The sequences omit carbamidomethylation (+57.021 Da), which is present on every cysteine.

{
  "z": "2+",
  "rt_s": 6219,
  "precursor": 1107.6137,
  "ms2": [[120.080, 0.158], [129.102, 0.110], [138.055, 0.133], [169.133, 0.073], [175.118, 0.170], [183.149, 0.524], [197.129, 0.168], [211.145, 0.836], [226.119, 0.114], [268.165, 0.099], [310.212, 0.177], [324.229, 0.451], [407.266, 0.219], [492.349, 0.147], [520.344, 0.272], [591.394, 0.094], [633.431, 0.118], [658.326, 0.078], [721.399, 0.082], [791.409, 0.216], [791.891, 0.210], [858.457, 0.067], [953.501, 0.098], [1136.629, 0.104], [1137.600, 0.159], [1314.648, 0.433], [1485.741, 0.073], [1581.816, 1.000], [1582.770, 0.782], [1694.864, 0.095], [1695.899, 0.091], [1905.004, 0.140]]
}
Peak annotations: 175.118 -> y(1) +R | 721.399 -> y(6) | 858.457 -> y(7) +H | 1314.648 -> y(11) | 1581.816 -> y(14) +PGL | 791.409 -> y(14)^2+ | 1694.864 -> y(15) +L | 1905.004 -> y(17) +PI | 211.145 -> b(2) +IP | 310.212 -> b(3) +V | 407.266 -> b(4) +P | 520.344 -> b(5) +I | 633.431 -> b(6) +L | 183.149 -> a(2) | 169.133 -> internal PV-CO | 197.129 -> internal PV | 268.165 -> internal LPG | 324.229 -> internal PIL
Peptide: IPVPILPGLPMNNHGNYIVR (confidence 90%)
Mods: none
Precursor mass error: -0.7 ppm
Bonds covered: 9 of 19
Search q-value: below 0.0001
Measured neutral mass: 2213.213 Da

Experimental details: Sample organism: Rattus norvegicus. Enzymatic digestion was performed using trypsin. Note that the instrument was Q Exactive.